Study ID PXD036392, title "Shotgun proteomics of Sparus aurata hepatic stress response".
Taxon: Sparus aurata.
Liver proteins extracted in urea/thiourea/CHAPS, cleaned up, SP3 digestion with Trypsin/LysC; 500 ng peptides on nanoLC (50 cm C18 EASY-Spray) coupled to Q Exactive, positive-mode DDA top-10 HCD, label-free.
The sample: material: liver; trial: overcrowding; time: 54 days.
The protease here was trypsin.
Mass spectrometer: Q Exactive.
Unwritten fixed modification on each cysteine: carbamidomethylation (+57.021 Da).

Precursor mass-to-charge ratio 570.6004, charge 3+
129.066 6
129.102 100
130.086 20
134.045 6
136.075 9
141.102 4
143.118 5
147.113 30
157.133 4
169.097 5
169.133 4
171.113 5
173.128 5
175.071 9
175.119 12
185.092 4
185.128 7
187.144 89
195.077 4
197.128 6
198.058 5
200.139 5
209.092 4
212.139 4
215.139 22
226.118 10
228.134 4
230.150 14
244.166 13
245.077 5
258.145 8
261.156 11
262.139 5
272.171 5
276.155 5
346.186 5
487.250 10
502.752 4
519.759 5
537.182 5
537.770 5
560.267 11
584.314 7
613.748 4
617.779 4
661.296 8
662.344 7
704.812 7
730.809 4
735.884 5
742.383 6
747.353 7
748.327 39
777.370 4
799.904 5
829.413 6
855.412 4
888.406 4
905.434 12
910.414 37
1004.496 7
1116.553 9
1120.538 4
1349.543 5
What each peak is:
| m/z | ion |
|---|---|
| 147.11 | y1 |
| 276.16 | y2 |
| 662.34 | y5 |
| 777.37 | y6 |
| 905.43 | y7 |
| 1004.50 | y8 |
| 502.75 | y8^2 |
| 560.27 | y9^2 |
| 617.78 | y10^2 |
| 661.30 | y11^2 |
| 704.81 | y12^2 |
| 748.33 | y13^2 |
| 215.14 | b2 |
| 129.10 | y1-H2O |
| 130.09 | y1-NH3 |
| 258.15 | y2-H2O |
| 888.41 | y7-NH3 |
| 197.13 | b2-H2O |
| 187.14 | a2 |
| 175.07 | internal SS |
| 200.14 | internal VQ-CO |
| 228.13 | internal VQ |
Candidate: TLSSSDDVQDRETEK 99%
Mods: none | Elemental formula: C67H112N20O32 | Intensity explained: 58% | Protein's organism: Sparus aurata | Order not fixed by the main ion series: T1-L2, R11-T13